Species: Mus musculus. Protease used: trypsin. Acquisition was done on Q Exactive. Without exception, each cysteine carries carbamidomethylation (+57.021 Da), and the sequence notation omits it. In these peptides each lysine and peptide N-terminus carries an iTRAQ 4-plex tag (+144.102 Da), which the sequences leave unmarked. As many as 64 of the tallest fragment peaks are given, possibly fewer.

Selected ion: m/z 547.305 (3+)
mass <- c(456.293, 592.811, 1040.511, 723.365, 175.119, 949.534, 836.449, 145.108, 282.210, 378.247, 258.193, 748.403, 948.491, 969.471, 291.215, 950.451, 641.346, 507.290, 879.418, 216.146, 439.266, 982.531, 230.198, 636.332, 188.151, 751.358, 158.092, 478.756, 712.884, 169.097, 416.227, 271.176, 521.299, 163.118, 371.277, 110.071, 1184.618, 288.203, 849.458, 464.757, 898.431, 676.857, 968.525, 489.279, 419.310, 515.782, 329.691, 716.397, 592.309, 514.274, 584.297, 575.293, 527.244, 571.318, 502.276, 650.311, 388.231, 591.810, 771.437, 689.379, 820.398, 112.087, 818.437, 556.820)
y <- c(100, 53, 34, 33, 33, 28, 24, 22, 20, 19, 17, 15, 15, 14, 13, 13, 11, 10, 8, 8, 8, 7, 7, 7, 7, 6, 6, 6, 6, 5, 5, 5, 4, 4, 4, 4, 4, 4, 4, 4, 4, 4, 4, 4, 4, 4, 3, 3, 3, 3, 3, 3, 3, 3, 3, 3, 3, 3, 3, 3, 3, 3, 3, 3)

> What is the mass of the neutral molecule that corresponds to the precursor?
1638.893 Da = 3 × (m/z − 1.00728).

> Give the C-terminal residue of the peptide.
It is arginine (R).

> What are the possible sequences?
AATNRPNSIDPALR
P(correct): 99%

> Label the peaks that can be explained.
175.119 is y1 | 288.203 is y2 | 456.293 is y4 | 571.318 is y5 | 771.437 is y7 | 982.531 is y9 | 712.884 is y13^2+ | 216.146 is b1 | 388.231 is b3 | 502.276 is b4 | 329.691 is b5^2+ | 478.756 is b8^2+ | 1184.618 is b10 | 592.811 is b10^2+ | 676.857 is b12^2+ | 158.092 is y1-17 | 271.176 is y2-17 | 439.266 is y4-17 | 584.297 is b10-17^2+ | 188.151 is a1 | 169.097 is internal PA | 527.244 is internal PNSID | 112.087 is immonium R-17 | 145.108 is cleaved tag

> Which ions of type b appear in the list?
b1, b3, b4, b5, b8, b10 and b12.

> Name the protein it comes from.
Transitional endoplasmic reticulum ATPase (Vcp, Q01853), residues 345 to 358.